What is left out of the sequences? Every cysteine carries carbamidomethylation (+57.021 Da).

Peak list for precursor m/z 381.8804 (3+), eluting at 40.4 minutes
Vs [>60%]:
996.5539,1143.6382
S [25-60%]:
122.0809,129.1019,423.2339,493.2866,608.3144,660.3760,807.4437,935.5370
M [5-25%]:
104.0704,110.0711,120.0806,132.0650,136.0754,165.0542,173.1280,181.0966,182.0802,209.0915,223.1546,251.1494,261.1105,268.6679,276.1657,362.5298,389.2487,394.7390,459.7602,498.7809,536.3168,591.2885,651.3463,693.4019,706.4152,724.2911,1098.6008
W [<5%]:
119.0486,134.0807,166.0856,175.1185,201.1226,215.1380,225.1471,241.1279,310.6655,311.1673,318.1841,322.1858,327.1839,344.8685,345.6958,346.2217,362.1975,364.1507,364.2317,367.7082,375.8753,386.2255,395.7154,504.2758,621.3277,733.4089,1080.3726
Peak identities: Imm-F 120.0806, y1 166.0856, a2 181.0966, b2 209.0915, y2 322.1858, y8(3+) 344.8685, prec-H2O(3+) 375.8753, y6-NH3(2+) 395.7154, y3 423.2339, y7-NH3(2+) 459.7602, b4 493.2866, y4 536.3168, b5-NH3 591.2885, b5 608.3144, y5 651.3463, y6 807.4437, y7 935.5370
Peptide: (-17.03)-QPKRDLTRF (almost certain, 99%)
Modifications: cyclisation to pyroglutamate on the N-terminus
Calculated mass: 1142.6196 Da
Bonds covered: 8 of 8
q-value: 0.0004

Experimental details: Conditions of this sample: organism: Homo sapiens infected with Mycobacterium bovis BCG; strain: THP-1; material: macrophage-like cells (PMA-differentiated); treatment: infection with BCG-GFP; extract: HLA class I-bound peptides (W6/32 immunoprecipitation); fraction: pooled odd HPLC fractions. The spectra come from peptides that were not subjected to protease digestion. The instrument used was Orbitrap Fusion Lumos.